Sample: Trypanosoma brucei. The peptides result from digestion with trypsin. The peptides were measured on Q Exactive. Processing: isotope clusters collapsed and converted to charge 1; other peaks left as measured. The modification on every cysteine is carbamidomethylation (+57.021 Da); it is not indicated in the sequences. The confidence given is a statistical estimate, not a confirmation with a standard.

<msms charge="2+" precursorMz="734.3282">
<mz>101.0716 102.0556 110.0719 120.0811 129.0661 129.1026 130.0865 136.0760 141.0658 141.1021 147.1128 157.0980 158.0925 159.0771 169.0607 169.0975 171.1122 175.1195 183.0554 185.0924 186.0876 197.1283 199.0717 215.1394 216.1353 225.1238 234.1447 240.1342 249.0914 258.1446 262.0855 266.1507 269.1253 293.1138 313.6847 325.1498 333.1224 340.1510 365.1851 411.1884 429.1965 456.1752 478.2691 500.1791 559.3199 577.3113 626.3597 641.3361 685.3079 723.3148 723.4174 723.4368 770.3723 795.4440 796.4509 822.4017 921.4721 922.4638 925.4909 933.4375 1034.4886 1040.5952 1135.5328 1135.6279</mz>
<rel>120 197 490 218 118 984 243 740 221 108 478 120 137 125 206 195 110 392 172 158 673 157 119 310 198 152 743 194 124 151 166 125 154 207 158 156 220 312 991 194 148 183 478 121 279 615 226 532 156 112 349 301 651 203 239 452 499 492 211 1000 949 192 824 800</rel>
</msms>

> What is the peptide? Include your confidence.
1. ANM(+15.99)TTYEYIMSK, probability 99%

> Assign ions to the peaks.
933.4375 y7+
365.1851 y3+
129.1026 y1-H2O+
1034.4886 y8+
1135.5328 y9+
234.1447 y2+
136.0760 Y immonium
186.0876 b2+
770.3723 y6+
641.3361 y5+
147.1128 y1+
478.2691 y4+
130.0865 y1-NH3+
333.1224 b3+
293.1138 internal-YE
169.0607 b2-NH3+
216.1353 y2-H2O+
102.0556 E immonium
456.1752 internal-YEY
262.0855 internal-NM(+15.99)
269.1253 b3-CH4SO+
158.0925 a2+
249.0914 internal-M(+15.99)T

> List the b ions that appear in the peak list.
b2 and b3.

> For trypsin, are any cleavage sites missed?
None present.

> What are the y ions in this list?
y1, y2, y3, y4, y5, y6, y7, y8 and y9.